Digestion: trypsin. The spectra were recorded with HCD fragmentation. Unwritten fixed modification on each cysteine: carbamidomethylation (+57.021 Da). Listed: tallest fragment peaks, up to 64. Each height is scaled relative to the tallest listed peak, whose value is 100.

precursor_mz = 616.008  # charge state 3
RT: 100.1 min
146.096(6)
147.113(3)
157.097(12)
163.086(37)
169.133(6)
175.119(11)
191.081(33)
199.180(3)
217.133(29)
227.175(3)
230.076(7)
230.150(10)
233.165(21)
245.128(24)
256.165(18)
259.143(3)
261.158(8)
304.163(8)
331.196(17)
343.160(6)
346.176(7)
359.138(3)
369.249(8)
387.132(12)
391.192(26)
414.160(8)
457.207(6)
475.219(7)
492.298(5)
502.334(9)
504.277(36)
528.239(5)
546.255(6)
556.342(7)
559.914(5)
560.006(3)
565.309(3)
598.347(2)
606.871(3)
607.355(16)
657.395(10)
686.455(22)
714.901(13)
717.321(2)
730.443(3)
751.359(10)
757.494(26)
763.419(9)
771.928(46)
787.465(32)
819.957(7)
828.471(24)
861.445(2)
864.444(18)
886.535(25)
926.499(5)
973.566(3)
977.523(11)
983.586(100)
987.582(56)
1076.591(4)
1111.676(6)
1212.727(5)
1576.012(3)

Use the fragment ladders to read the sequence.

The 3+ precursor at m/z 616.008 corresponds to a neutral mass of 1845.002 Da.

The y series goes from the C-terminus, and its starting value is water plus a proton (19.018):
y1 175.119: +156.101 = R
y3 391.192: +216.073 = maybe D + T, or E + S; order not shown
y4 504.277: +113.085 = L/I
y6 730.443: +226.166 = tentatively L/I + L/I
y7 787.465: +57.022 = G
y8 886.535: +99.070 = V
y9 983.586: +97.051 = P
y10 1111.676: +128.090 = K
y11 1212.727: +101.051 = T
Going from the last y ion to the whole peptide (MH+): 633.28 = an open gap

From a start of one proton (1.007), the b ions read from the N-terminal end:
b1 191.081: +190.074 = F with the terminal +43.01
b2 304.163: +113.082 = L/I

From b 304.163, y 1212.727 and the neutral mass: 330.13 = an open gap

Result: [Carbamyl]-FL[gap 330.13]TKPVG[gap 226.166]L[gap 216.073]R, incomplete where a mass is shown. Any L could be I.

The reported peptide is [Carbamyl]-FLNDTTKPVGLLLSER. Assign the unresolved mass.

- NDT: calculated 330.118, observed 330.13
- LL: calculated 226.168, observed 226.166
- SE: calculated 216.075, observed 216.073
Its calculated mass is 1845.000 Da, and the precursor gives 1845.002.

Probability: 0.99
Assignments: 157.097 int(VG), 163.086 a1+, 175.119 y1+, 191.081 b1+, 199.180 int(LL-CO), 227.175 int(LL), 230.076 int(ND), 230.150 int(TK), 304.163 b2+, 331.196 int(TTK), 343.160 int(LND), 391.192 y3+, 492.298 y9++, 504.277 y4+, 556.342 y10++, 606.871 y11++, 657.395 y12++, 714.901 y13++, 717.321 b6-H2O+, 730.443 y6+, 763.419 b14-NH3++, 771.928 b14++, 787.465 y7+, 819.957 y15-NH3++, 828.471 y15++, 886.535 y8+, 983.586 y9+, 1111.676 y10+, 1212.727 y11+